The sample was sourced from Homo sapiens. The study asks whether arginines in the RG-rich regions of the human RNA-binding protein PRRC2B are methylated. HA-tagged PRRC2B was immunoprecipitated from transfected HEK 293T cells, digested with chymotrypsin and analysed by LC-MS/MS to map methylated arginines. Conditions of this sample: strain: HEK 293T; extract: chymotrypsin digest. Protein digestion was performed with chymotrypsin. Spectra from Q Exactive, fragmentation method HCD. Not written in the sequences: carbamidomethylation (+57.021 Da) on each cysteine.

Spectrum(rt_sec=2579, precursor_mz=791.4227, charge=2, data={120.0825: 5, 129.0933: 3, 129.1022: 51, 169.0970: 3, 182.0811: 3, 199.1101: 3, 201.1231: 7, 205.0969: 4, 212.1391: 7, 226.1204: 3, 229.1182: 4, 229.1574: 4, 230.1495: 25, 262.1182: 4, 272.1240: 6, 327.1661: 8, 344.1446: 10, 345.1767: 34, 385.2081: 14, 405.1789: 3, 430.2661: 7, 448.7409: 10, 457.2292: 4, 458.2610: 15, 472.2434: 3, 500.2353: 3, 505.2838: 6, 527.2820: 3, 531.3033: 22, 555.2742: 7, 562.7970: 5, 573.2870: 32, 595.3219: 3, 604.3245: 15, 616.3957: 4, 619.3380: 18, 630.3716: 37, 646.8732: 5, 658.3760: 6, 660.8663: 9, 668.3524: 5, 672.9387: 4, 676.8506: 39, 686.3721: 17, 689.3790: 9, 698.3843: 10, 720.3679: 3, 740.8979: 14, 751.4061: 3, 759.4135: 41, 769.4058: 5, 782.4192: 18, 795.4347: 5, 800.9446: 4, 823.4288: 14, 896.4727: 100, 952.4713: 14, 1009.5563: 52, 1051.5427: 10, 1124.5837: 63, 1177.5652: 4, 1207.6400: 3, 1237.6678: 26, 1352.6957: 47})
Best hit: TKDIDIHEVRIGW
Estimated confidence: very strong
PTMs: none | Precursor error: -0.2 ppm | Explained intensity: 84% | Source protein: Heterogeneous nuclear ribonucleoprotein U (HNRNPU, Q00839) | Position in protein: 351-363 | Observed mass: 1580.831 Da | Order taken from the database: none
Identified fragments:
205.0969 y1
262.1182 y2
531.3033 y4
630.3716 y5
759.4135 y6
896.4727 y7
448.7409 y7^2+
1009.5563 y8
505.2838 y8^2+
1124.5837 y9
562.7970 y9^2+
1237.6678 y10
619.3380 y10^2+
1352.6957 y11
676.8506 y11^2+
740.8979 y12^2+
230.1495 b2
345.1767 b3
458.2610 b4
573.2870 b5
686.3721 b6
823.4288 b7
952.4713 b8
1051.5427 b9
1207.6400 b10
604.3245 b10^2+
660.8663 b11^2+
689.3790 b12^2+
212.1391 b2-H2O
327.1661 b3-H2O
555.2742 b5-H2O
595.3219 b10-H2O^2+
430.2661 a4
658.3760 a6
795.4347 a7
782.4192 parent-H2O^2+
201.1231 int DI-CO
229.1182 int DI
344.1446 int DID
457.2292 int DIDI
472.2434 int KDID